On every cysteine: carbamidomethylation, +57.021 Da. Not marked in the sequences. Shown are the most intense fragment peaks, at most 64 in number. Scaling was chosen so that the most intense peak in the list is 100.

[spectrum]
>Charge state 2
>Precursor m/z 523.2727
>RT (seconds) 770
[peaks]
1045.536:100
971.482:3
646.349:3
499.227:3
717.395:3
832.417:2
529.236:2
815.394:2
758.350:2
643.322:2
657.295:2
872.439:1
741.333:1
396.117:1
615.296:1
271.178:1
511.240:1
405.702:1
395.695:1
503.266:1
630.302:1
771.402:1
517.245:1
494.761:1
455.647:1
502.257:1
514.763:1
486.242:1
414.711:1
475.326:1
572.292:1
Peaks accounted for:
646.35	y5
717.40	y6
832.42	y7
494.76	y8^2+
529.24	b5
657.30	b6
271.18	y2-NH3
815.39	y7-NH3
971.48	y8-NH3
514.76	precursor-NH3^2+
1045.54	precursor
Ranked matches:
* GRDAEQTLR: 0.99
PTMs: none
Chemical formula: C41H72N16O16
Calculated mass: 1044.5312 Da
Mass error: -0.4 ppm
Share of listed intensity explained: 82%
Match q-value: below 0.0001
Species: Caulobacter vibrioides
Neutral mass: 1044.531 Da
Residues the ladder does not order: T7-R9

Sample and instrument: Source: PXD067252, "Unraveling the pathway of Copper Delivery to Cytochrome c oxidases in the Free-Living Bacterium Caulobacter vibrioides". Sample from Caulobacter vibrioides NA1000. Digestion protease: trypsin. Run on timsTOF Pro.